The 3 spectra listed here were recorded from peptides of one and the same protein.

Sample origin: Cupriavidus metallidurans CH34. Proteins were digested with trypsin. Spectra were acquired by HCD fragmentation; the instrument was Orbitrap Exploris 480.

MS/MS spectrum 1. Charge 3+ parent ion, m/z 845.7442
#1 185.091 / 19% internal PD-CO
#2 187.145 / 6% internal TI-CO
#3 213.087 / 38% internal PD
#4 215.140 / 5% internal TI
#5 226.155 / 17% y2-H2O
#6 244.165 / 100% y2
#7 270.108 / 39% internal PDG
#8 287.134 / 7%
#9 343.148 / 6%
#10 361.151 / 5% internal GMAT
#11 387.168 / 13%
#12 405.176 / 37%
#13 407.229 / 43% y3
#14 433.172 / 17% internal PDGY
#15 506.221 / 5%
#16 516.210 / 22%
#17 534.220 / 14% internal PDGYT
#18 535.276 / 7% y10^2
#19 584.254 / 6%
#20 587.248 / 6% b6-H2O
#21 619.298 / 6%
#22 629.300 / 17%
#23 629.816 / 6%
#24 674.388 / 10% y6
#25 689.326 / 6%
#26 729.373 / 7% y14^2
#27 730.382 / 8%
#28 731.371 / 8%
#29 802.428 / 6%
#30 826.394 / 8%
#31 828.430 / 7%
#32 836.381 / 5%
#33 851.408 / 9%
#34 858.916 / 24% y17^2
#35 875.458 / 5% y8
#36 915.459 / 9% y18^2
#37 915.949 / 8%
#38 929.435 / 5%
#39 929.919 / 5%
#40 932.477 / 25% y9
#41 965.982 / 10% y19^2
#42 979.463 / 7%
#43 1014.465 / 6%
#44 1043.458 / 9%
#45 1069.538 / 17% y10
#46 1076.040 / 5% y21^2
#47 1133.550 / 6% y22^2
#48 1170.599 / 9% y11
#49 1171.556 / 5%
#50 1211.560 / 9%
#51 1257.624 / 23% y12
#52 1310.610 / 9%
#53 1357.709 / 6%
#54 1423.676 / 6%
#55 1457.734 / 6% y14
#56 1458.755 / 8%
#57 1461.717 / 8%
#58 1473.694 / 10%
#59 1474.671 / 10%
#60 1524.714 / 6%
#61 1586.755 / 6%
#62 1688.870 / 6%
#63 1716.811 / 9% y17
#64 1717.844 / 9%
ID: ATPDGYTIGMATVSTHGSNPAVYPK (confidence 99%)

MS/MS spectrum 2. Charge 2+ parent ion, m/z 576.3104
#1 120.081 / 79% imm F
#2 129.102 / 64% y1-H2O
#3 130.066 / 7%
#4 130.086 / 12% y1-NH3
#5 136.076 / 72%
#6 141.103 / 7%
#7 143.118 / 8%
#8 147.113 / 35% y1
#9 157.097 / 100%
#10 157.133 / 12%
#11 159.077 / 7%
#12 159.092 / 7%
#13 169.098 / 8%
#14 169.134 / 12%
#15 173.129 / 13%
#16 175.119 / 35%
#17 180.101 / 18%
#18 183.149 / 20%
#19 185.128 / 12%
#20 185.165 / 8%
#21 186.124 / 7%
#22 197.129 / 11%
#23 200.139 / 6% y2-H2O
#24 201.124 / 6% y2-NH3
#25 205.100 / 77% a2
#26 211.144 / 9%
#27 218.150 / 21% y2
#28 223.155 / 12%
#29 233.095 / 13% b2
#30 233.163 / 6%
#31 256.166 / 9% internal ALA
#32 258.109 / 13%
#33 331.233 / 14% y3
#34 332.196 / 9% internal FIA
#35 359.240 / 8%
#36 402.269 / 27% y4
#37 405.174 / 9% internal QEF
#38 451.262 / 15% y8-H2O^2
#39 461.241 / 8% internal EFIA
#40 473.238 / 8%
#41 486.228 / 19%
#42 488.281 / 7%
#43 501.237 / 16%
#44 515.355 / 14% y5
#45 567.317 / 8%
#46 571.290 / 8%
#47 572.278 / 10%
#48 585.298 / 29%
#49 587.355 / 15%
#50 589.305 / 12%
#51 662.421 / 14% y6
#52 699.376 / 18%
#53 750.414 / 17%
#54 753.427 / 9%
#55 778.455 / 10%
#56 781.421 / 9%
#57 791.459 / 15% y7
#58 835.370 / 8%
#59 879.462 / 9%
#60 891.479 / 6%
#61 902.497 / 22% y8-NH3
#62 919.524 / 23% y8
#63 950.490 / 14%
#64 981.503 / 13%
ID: TMQEFIALAK (confidence 99%)

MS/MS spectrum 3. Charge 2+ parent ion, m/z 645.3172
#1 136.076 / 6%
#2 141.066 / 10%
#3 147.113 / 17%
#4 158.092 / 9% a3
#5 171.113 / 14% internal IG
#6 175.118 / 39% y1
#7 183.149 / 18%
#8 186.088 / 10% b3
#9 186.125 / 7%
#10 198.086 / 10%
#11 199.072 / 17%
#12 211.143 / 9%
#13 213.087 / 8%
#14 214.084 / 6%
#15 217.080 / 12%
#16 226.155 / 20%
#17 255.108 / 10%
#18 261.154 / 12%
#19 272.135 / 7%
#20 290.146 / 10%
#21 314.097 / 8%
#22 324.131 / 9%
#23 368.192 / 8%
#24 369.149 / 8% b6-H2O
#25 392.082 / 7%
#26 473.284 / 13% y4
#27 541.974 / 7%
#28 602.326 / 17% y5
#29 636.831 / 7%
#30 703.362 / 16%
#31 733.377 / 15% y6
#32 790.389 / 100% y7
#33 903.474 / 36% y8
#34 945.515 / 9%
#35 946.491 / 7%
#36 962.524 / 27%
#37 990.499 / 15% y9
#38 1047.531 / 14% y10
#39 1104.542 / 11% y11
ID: GGAGGSIGMEQVAR (confidence 99%)

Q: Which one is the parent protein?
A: Extra-cytoplasmic Solute Receptor (bug, Q1LHJ6).

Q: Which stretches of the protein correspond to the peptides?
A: GGAGGSIGMEQVAR (65-78), ATPDGYTIGMATVSTHGSNPAVYPK (79-103), TMQEFIALAK (135-144).

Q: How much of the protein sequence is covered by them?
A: Of the 320 residues in the protein, the peptides cover 49, or 15%.